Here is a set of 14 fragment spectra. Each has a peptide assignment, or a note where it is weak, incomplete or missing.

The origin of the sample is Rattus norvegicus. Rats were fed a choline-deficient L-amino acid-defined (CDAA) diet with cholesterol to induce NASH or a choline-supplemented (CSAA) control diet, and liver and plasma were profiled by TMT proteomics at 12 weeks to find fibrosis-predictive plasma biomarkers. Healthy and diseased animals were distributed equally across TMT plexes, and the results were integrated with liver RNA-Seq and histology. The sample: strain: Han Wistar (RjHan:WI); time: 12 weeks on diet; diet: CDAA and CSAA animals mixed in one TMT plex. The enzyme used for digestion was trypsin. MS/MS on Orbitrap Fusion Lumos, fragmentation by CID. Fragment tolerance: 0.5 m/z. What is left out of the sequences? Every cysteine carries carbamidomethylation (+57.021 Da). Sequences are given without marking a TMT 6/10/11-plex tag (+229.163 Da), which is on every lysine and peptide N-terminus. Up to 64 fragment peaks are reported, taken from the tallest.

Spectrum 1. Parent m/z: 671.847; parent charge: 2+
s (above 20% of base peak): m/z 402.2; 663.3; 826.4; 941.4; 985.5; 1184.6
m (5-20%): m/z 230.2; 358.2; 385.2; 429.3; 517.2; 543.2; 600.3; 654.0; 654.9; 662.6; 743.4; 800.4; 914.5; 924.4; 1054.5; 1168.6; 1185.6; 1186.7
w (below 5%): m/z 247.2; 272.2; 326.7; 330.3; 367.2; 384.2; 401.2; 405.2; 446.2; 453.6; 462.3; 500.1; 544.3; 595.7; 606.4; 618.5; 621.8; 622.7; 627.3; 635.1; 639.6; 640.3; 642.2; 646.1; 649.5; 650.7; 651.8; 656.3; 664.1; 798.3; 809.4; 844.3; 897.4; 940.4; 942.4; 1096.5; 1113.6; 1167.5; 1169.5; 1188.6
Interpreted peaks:
m/z 402.2: y3
m/z 517.2: y4
m/z 743.4: y6
m/z 800.4: y7
m/z 914.5: y8
m/z 985.5: y9
m/z 358.2: b1
m/z 429.3: b2
m/z 543.2: b3
m/z 600.3: b4
m/z 826.4: b6
m/z 941.4: b7
m/z 1054.5: b8
m/z 1168.6: b9
m/z 384.2: y3-H2O
m/z 385.2: y3-NH3
m/z 500.1: y4-NH3
m/z 897.4: y8-NH3
m/z 809.4: b6-NH3
m/z 924.4: b7-NH3
m/z 330.3: a1
m/z 401.2: a2
m/z 663.3: parent-H2O^2+
m/z 544.3: b3 13C
m/z 942.4: b7 13C
m/z 1169.5: b9 13C
Possible peptides:
* QANGPEDLNR - 99%

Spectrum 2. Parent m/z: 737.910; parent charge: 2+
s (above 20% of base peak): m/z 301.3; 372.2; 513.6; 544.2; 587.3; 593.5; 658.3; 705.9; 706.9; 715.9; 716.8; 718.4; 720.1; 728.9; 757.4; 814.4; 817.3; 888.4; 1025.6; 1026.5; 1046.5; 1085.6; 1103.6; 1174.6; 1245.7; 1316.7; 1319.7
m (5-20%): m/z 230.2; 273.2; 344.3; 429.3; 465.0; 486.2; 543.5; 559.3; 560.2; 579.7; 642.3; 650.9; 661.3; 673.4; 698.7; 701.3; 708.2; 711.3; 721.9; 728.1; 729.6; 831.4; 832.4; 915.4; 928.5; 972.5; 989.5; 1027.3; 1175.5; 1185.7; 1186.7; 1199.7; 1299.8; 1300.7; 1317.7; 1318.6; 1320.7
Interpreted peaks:
m/z 560.2: y5
m/z 661.3: y6
m/z 718.4: y7
m/z 817.3: y8
m/z 888.4: y9
m/z 989.5: y10
m/z 1046.5: y11
m/z 1103.6: y12
m/z 1174.6: y13
m/z 301.3: b1
m/z 372.2: b2
m/z 429.3: b3
m/z 486.2: b4
m/z 587.3: b5
m/z 658.3: b6
m/z 757.4: b7
m/z 814.4: b8
m/z 915.4: b9
m/z 972.5: b10
m/z 1085.6: b11
m/z 1199.7: b12
m/z 1300.7: b13
m/z 650.9: b13^2+
m/z 273.2: a1
m/z 344.3: a2
m/z 559.3: a5
m/z 728.9: parent-H2O^2+
m/z 1175.5: y13 13C
Possible peptides:
* AAGGTAVGTGLNTR - 99%
Source protein: Fumarate hydratase, mitochondrial (Fh, P14408)
Taxon: Rattus norvegicus

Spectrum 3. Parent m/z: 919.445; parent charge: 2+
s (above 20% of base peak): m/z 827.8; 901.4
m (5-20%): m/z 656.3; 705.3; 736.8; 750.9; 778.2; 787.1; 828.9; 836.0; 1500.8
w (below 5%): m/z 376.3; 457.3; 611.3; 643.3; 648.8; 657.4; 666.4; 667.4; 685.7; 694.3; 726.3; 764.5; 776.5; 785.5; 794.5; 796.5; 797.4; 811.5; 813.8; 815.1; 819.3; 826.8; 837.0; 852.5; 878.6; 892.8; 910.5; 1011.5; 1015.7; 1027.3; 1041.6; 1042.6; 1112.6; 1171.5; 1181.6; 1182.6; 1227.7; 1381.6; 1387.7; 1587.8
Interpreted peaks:
m/z 611.3: y5
m/z 726.3: y6
m/z 1171.5: y10
m/z 1381.6: y12
m/z 457.3: b2
m/z 667.4: b4
m/z 796.5: b5
m/z 1011.5: b7
m/z 1112.6: b8
m/z 1227.7: b9
m/z 1387.7: b10
m/z 1500.8: b11
m/z 1587.8: b12
m/z 797.4: b5 13C
Possible peptides:
* NLPIENTTDCLSTM - 99%
Source protein: Fam49b protein (Cyrib, B2GUZ9)
Taxon: Rattus norvegicus

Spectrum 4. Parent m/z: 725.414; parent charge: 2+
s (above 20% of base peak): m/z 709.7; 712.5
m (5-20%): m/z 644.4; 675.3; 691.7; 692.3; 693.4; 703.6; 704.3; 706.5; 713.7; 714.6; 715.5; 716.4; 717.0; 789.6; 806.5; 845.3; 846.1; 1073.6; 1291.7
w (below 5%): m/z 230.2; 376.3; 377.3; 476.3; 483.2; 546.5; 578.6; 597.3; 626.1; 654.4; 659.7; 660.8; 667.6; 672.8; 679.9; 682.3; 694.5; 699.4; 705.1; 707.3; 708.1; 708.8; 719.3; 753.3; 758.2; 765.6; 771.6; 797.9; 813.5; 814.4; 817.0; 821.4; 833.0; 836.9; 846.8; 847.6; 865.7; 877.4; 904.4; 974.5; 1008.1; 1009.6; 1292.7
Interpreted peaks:
m/z 644.4: y6
m/z 974.5: y9
m/z 1073.6: y10
m/z 377.3: b1
m/z 476.3: b2
m/z 806.5: b5
m/z 877.4: b6
m/z 716.4: parent-H2O^2+
Possible peptides:
* FVTNDAATILR - 60%

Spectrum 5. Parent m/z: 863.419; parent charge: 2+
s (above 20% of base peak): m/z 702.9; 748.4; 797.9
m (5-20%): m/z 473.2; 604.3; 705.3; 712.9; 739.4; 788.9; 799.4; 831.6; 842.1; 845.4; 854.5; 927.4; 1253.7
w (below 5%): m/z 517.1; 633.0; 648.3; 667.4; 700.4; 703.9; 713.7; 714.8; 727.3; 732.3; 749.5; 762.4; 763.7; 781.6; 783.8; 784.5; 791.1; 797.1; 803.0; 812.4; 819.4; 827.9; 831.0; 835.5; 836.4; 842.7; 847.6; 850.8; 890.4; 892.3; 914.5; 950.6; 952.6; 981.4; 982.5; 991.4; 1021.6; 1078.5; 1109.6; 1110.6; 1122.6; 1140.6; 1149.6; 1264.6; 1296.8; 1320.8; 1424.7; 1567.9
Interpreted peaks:
m/z 648.3: y6
m/z 1021.6: y10
m/z 1122.6: y11
m/z 604.3: b3
m/z 705.3: b4
m/z 762.4: b5
m/z 950.6: b7
m/z 1078.5: b8
m/z 1149.6: b9
m/z 1264.6: b10
m/z 1424.7: b11
m/z 473.2: b2-H2O
m/z 835.5: a6
m/z 854.5: parent-H2O^2+
Possible peptides:
* NM[+15.9949]ITGTSQADCAVL - 90%

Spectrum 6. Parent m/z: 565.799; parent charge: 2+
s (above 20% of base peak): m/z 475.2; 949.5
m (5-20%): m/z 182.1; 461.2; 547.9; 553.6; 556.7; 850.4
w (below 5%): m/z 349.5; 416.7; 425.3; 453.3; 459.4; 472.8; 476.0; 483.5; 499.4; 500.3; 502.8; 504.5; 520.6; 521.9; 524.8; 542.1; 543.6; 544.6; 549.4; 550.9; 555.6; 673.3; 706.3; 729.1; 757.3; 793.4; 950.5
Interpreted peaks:
m/z 182.1: y1
m/z 425.3: y4
m/z 706.3: b4
m/z 850.4: b6
m/z 949.5: b7
m/z 556.7: parent-H2O^2+
m/z 950.5: b7 13C
Possible peptides:
* VETFSGVY - 98%

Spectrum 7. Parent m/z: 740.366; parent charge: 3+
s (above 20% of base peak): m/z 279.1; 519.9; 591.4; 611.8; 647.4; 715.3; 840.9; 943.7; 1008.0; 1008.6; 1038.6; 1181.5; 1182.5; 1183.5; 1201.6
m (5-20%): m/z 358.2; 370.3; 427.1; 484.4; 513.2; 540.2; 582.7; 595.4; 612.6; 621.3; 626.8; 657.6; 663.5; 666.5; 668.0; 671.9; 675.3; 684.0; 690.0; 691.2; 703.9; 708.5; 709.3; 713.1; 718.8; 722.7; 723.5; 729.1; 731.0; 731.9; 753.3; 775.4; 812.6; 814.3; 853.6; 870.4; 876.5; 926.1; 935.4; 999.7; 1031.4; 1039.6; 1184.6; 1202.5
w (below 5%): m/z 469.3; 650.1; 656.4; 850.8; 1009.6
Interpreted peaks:
m/z 656.4: y5
m/z 870.4: y7
m/z 1181.5: y10
m/z 591.4: y10^2+
m/z 626.8: y11^2+
m/z 684.0: y12^2+
m/z 513.2: b3
m/z 853.6: b6
m/z 1038.6: b8
m/z 519.9: b8^2+
m/z 943.7: b16^2+
m/z 1008.0: b17^2+
m/z 723.5: b5-NH3
m/z 666.5: b11-H2O^2+
m/z 370.3: a2
m/z 1039.6: b8 13C
m/z 1182.5: y10 13C
Possible peptides:
* APDVQLNAPDVDVHGQEW - 99%
Source protein: AHNAK nucleoprotein (Ahnak, A0ABK0LFP9)
Taxon: Rattus norvegicus

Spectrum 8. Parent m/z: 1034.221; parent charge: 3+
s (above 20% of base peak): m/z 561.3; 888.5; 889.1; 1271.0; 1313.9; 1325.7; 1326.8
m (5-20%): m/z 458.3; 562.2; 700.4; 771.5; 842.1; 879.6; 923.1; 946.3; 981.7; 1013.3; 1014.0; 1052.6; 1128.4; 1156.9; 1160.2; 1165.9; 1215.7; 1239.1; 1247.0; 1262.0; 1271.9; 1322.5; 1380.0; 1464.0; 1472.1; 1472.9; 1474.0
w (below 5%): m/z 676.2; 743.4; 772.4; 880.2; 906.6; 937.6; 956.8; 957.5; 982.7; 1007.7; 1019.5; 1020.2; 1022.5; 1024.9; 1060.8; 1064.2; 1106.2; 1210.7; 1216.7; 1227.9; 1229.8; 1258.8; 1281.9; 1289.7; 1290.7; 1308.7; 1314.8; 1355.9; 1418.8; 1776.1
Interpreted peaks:
m/z 561.3: y5
m/z 676.2: y6
m/z 1289.7: y12
m/z 1418.8: y13
m/z 1776.1: y14
m/z 888.5: y14^2+
m/z 946.3: y15^2+
m/z 1060.8: y18^2+
m/z 1165.9: y20^2+
m/z 1229.8: y22^2+
m/z 1322.5: y24^2+
m/z 1380.0: y25^2+
m/z 458.3: b2
m/z 700.4: b5
m/z 771.5: b6
m/z 981.7: b8
m/z 1052.6: b9
m/z 1210.7: b11
m/z 1325.7: b12
m/z 842.1: b13^2+
m/z 906.6: b14^2+
m/z 1007.7: b16^2+
m/z 1064.2: b17^2+
m/z 1128.4: b18^2+
m/z 1271.0: b21^2+
m/z 1355.9: b23^2+
m/z 1464.0: b25^2+
m/z 879.6: y14-H2O^2+
m/z 1308.7: b12-NH3
m/z 562.2: y5 13C
m/z 982.7: b8 13C
m/z 1290.7: y12 13C
m/z 1326.8: b12 13C
Possible peptides:
* LDQGGAPLAGTN[+0.9840]KETTIQGLDGLSER - 99%
Source protein: Fructose-bisphosphate aldolase B (Aldob, P00884)
Taxon: Rattus norvegicus

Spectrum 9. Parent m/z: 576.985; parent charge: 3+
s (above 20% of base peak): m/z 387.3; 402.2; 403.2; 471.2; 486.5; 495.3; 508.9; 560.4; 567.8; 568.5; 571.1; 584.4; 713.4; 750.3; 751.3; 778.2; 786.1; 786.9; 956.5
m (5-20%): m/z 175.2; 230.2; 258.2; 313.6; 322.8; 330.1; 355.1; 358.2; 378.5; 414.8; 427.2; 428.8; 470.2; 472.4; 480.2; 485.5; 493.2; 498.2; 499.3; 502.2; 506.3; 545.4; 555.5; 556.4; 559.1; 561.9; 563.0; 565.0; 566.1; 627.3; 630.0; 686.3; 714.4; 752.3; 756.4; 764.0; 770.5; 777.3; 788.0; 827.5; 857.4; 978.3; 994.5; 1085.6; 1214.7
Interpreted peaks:
m/z 175.2: y1
m/z 258.2: y4^2+
m/z 322.8: y5^2+
m/z 387.3: y6^2+
m/z 480.2: y8^2+
m/z 508.9: y9^2+
m/z 630.0: y11^2+
m/z 686.3: y12^2+
m/z 358.2: b1
m/z 471.2: b2
m/z 584.4: b3
m/z 713.4: b4
m/z 770.5: b5
m/z 827.5: b6
m/z 956.5: b7
m/z 1085.6: b8
m/z 1214.7: b9
m/z 778.2: b12^2+
m/z 427.2: y3-NH3
m/z 498.2: y4-NH3
m/z 627.3: y5-NH3
m/z 756.4: y6-NH3
m/z 330.1: a1
m/z 556.4: a3
m/z 571.1: parent-H2O^3+
m/z 472.4: b2 13C
m/z 714.4: b4 13C
Possible peptides:
* QLLEGGEEEALRR - 99%
Source protein: Unconventional myosin-Ic (Myo1c, Q63355)
Taxon: Rattus norvegicus

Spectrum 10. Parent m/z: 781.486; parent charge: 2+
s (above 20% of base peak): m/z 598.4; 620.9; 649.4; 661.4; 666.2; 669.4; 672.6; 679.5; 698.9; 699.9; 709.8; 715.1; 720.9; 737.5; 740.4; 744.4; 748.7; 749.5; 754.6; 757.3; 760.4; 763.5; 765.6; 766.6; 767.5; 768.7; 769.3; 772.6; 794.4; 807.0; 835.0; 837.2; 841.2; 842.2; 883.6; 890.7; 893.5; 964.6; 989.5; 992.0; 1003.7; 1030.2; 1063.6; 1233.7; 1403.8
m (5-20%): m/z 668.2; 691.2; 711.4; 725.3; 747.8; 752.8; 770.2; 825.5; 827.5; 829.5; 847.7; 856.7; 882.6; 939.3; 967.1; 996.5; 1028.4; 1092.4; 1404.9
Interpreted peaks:
m/z 679.5: y4
m/z 794.4: y5
m/z 893.5: y6
m/z 964.6: y7
m/z 1063.6: y8
m/z 1233.7: y10
m/z 598.4: b4
m/z 669.4: b5
m/z 768.7: b6
m/z 883.6: b7
m/z 661.4: y4-H2O
m/z 772.6: parent-H2O^2+
Possible peptides:
* VGLVAVDKGVF - 99%

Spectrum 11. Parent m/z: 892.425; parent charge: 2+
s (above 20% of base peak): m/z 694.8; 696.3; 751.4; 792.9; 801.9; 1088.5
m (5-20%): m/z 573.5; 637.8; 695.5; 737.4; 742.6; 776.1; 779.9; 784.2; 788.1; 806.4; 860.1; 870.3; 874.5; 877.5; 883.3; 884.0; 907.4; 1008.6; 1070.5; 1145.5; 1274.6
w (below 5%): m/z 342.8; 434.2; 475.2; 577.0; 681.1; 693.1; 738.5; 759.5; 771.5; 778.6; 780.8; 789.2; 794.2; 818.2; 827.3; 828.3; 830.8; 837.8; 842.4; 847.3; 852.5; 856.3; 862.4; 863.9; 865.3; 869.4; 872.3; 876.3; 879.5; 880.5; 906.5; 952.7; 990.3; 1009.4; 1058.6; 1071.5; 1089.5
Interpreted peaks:
m/z 877.5: y7
m/z 1088.5: y9
m/z 434.2: b2
m/z 696.3: b4
m/z 907.4: b6
m/z 1008.6: b7
m/z 1145.5: b8
m/z 1274.6: b9
m/z 637.8: b9^2+
m/z 694.8: b10^2+
m/z 751.4: b11^2+
m/z 801.9: b12^2+
m/z 1070.5: y9-H2O
m/z 792.9: b12-H2O^2+
m/z 883.3: parent-H2O^2+
m/z 1009.4: b7 13C
m/z 1089.5: y9 13C
Possible peptides:
* GFFDPNTHENLTY - 99%

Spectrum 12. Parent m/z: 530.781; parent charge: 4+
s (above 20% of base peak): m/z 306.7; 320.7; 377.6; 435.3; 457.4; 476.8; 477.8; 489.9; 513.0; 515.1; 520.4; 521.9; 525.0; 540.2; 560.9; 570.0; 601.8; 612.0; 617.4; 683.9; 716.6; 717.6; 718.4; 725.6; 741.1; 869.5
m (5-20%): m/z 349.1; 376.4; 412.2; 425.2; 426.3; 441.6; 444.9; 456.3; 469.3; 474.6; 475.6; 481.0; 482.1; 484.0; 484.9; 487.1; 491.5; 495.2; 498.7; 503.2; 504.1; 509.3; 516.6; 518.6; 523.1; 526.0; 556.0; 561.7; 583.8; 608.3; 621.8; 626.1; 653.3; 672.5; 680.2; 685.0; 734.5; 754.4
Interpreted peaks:
m/z 425.2: y3
m/z 540.2: y4
m/z 653.3: y5
m/z 869.5: y7
m/z 583.8: y10^2+
m/z 741.1: y14^2+
m/z 503.2: b2
m/z 320.7: b3^2+
m/z 477.8: b7^2+
m/z 570.0: b9^2+
m/z 734.5: b12^2+
m/z 377.6: b5^2+ or y6^2+
m/z 683.9: y12^2+ or b11^2+
m/z 754.4: y6 or b5
Possible peptides:
* CLHGGLSPSIDTLDHIR - 99%

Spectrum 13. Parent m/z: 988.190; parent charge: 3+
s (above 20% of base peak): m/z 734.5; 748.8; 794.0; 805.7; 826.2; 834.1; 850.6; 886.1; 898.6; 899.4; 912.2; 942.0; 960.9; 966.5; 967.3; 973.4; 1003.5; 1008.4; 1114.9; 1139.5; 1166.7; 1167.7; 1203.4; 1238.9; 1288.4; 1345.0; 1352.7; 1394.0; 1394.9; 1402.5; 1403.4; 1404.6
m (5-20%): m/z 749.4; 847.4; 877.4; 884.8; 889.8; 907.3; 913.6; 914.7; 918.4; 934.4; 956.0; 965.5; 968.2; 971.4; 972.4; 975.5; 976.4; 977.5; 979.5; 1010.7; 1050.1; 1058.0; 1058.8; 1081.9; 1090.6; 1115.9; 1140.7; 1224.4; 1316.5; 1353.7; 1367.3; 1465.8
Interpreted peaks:
m/z 1003.5: y9
m/z 1166.7: y10
m/z 1352.7: y12
m/z 1465.8: y13
m/z 912.2: y14^2+
m/z 1058.0: y16^2+
m/z 1114.9: y17^2+
m/z 1316.5: y20^2+
m/z 734.5: b4
m/z 847.4: b5
m/z 1139.5: b7
m/z 805.7: b9^2+
m/z 834.1: b10^2+
m/z 898.6: b11^2+
m/z 1203.4: b16^2+
m/z 1238.9: b17^2+
m/z 1288.4: b18^2+
m/z 1345.0: b19^2+
m/z 1167.7: y10 13C
m/z 1353.7: y12 13C
Possible peptides:
* TNCELYEKLGEYGFQNAVLVR at M+1 - 99%
Source protein: Albumin (Alb, P02770)
Taxon: Rattus norvegicus

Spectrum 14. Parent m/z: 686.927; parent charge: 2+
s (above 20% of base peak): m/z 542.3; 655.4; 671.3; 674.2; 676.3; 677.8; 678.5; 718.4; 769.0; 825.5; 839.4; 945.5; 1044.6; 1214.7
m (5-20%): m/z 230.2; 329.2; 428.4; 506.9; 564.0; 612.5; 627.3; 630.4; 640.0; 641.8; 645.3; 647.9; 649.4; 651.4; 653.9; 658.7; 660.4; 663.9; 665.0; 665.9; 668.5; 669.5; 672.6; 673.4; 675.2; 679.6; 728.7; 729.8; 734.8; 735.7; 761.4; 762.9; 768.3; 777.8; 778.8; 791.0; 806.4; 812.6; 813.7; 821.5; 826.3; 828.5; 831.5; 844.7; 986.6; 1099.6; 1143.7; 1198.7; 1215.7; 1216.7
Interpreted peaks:
m/z 718.4: y6
m/z 831.5: y7
m/z 945.5: y8
m/z 1044.6: y9
m/z 329.2: b1
m/z 428.4: b2
m/z 542.3: b3
m/z 655.4: b4
m/z 839.4: b6
m/z 986.6: b7
m/z 1099.6: b8
m/z 1198.7: b9
m/z 821.5: b6-H2O
m/z 677.8: parent-H2O^2+
Possible peptides:
* VVNIPSFIVR - 99%